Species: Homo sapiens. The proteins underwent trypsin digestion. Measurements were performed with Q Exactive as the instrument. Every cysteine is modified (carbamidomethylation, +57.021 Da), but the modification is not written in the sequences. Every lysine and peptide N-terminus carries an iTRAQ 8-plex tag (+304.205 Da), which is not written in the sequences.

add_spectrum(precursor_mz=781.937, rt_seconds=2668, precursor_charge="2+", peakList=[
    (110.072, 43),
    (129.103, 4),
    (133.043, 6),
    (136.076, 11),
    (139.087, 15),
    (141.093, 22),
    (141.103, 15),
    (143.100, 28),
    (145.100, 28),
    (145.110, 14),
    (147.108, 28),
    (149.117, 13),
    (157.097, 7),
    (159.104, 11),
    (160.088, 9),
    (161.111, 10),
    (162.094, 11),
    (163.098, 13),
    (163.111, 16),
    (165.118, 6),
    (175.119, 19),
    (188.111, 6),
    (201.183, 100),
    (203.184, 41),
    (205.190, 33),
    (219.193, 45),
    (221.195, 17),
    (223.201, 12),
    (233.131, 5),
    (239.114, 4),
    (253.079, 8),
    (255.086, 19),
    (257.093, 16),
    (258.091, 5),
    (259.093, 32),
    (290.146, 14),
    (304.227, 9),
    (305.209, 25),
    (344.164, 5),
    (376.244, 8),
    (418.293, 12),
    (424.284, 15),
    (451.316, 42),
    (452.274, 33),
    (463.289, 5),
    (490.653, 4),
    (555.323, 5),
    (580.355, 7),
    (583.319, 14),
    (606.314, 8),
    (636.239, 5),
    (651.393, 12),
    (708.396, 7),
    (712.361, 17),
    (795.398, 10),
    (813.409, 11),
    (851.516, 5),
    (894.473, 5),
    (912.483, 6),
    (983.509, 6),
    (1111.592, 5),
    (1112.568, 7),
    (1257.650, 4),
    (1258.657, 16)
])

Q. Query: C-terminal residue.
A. Lysine, K.

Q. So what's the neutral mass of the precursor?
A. M = (m/z − 1.00728) × 2 = 1561.859 Da.

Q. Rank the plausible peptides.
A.
* FMETVAEK 0.99

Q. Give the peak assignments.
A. [(451.316, "y1"), (580.355, "y2"), (651.393, "y3"), (851.516, "y5"), (1111.592, "y7"), (452.274, "b1"), (583.319, "b2"), (712.361, "b3"), (813.409, "b4"), (912.483, "b5"), (983.509, "b6"), (1112.568, "b7"), (795.398, "b4-H2O"), (894.473, "b5-H2O"), (424.284, "a1"), (555.323, "a2"), (305.209, "cleaved tag")]